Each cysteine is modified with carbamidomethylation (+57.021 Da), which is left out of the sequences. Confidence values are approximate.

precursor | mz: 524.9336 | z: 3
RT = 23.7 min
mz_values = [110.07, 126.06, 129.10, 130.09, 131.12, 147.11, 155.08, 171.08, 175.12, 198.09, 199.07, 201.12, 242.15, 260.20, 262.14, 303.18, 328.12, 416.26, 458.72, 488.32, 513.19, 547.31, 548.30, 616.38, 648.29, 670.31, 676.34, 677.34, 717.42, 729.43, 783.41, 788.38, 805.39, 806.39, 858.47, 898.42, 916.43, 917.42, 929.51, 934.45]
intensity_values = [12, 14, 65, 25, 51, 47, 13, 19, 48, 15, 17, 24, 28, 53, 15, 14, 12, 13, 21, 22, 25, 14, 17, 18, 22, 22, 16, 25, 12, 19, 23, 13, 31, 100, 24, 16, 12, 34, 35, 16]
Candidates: {"QSEADLAETRPDLK": 0.90}
Modifications: none
Molecular formula: C65H109N19O26
Theoretical neutral mass: 1571.7791 Da
Intensity explained: 35%
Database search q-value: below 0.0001
Species: Homo sapiens
Residues the ladder does not order: Q1-L6, T9-D12
Explained peaks: 129.10 [y1-18]; 130.09 [y1-17]; 147.11 [y1]; 198.09 [b2-18]; 199.07 [b2-17]; 260.20 [y2]; 328.12 [b3-17]; 513.19 [b5-18]; 648.29 [b12-18^2+]; 729.43 [y6]; 858.47 [y7]; 929.51 [y8]
Probable second peptide in the scan: LQEEMLQR, 2+, precursor 523.77. Ions: 175.12 [y1]; 242.15 [b2]; 303.18 [y2]; 416.26 [y3]; 547.31 [y4]; 676.34 [y5]; 805.39 [y6]

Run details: Species sampled: Homo sapiens. The sample: strain: U2OS; material: cells; genotype: TMEM55B wild type-GFP expression (adenovirus); treatment: sodium arsenite; dose: 300 µM; time: 2 h; extract: GFP pull-down, gel band, chymotrypsin digest. The fragmentation method was HCD, and the measurements were made on Orbitrap Fusion Lumos.